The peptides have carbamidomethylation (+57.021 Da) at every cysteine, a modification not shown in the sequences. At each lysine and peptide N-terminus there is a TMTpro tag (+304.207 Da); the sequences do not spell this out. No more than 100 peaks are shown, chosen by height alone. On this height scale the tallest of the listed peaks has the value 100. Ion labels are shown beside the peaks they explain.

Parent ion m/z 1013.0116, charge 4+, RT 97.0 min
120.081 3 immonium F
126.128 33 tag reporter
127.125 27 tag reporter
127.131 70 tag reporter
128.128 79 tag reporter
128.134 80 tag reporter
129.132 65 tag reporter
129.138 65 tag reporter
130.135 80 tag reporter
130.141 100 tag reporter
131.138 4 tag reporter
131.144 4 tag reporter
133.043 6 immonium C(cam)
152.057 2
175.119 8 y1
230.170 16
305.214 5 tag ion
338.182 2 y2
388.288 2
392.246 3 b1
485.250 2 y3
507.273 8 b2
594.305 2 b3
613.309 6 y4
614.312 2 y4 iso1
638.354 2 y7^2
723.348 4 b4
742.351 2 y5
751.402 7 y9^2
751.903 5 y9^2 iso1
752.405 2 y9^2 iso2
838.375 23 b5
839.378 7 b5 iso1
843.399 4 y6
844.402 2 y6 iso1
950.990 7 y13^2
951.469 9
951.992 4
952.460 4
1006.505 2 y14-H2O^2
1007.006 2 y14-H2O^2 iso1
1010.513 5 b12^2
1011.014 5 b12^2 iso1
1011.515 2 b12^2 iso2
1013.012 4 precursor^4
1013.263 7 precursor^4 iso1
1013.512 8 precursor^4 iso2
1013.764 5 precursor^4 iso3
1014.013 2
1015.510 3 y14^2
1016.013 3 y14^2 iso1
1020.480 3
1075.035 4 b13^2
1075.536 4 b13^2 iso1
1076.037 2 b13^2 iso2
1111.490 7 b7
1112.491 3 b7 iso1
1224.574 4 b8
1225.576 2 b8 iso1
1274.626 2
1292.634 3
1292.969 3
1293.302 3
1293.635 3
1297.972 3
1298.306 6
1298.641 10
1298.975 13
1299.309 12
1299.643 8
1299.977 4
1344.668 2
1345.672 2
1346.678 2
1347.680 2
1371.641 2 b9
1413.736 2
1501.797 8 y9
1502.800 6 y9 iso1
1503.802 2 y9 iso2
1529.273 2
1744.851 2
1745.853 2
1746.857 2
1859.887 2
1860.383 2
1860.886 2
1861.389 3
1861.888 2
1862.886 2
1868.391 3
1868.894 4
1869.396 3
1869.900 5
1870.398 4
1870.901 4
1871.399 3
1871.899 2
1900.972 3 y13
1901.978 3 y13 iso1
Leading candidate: SDSEDICLFTKDEPNSTPEKTEQFYR [0.99]
Molecular formula: C158[13C]21H277N37[15N]6O60S
Theoretical neutral mass: 4048.0193 Da
Mass error: -0.5 ppm
Bond coverage: 18 of 25
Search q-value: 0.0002
Protein: Ribosomal L1 domain-containing protein 1 (RSL1D1, O76021)
Taxon: Homo sapiens
Neutral mass: 4048.017 Da
Order taken from the database: I6-C7, T10-D12, P14-T17, P18-E19

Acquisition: This one is from Homo sapiens. Peptides were produced with trypsin as the protease. Fragmentation: HCD; instrument: Orbitrap Exploris 480.